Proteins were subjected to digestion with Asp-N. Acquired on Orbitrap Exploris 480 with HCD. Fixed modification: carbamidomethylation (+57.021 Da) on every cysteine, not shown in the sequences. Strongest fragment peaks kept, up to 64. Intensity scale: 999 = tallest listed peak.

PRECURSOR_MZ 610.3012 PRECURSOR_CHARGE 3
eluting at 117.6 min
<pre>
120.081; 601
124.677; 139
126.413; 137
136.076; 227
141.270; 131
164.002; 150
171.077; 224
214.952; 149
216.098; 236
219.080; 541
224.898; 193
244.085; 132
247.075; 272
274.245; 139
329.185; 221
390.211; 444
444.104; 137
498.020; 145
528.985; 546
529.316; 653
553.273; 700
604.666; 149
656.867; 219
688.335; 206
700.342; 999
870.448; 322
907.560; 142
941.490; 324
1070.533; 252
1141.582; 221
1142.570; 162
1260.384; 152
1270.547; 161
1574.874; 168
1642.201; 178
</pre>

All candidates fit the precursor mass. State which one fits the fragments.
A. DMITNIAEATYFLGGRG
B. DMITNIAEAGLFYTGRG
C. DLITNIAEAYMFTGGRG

Pick B, DMITNIAEAGLFYTGRG.

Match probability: 0.99
Marked peaks:
mz,ion
120.081,imm(F)
136.076,imm(Y)
216.098,internal TN
219.080,a2
247.075,b2
329.185,internal ITN
390.211,y4
553.273,y5
688.335,b6
700.342,y6
870.448,y8
941.490,y9
1070.533,y10
1141.582,y11